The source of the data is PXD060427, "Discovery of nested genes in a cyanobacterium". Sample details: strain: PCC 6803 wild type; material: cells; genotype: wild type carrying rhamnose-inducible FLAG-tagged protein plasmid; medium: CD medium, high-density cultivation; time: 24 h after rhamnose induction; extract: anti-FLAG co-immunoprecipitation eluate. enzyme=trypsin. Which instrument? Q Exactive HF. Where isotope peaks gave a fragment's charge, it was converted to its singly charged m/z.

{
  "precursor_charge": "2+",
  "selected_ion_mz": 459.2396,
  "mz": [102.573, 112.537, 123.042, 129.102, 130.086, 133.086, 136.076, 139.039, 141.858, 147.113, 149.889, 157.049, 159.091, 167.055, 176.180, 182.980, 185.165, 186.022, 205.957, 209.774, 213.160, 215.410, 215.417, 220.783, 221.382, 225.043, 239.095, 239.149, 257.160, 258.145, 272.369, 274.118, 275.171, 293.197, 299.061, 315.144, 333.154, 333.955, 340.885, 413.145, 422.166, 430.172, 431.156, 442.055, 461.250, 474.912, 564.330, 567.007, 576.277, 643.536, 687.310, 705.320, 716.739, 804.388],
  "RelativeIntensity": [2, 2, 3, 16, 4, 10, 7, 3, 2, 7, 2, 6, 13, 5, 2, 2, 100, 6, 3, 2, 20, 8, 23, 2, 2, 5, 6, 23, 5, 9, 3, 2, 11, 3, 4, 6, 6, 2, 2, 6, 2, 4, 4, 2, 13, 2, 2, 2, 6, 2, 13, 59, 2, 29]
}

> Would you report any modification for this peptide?
None.

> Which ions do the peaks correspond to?
mz,ion
147.113,y1
275.171,y2
461.250,y3
576.277,y4
705.320,y5
804.388,y6
213.160,b2
129.102,y1-18
130.086,y1-17
257.160,y2-18
258.145,y2-17
687.310,y5-18
185.165,a2
315.144,int. WQ
413.145,int. EDW-18
430.172,int. DWQ
431.156,int. EDW
159.091,Imm-W

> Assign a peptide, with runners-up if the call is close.
  LVEDWQK (confident, 99%)

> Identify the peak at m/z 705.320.
You are looking at y5 at m/z 705.320, which corresponds to the last 5 residues (EDWQK), charge 1+.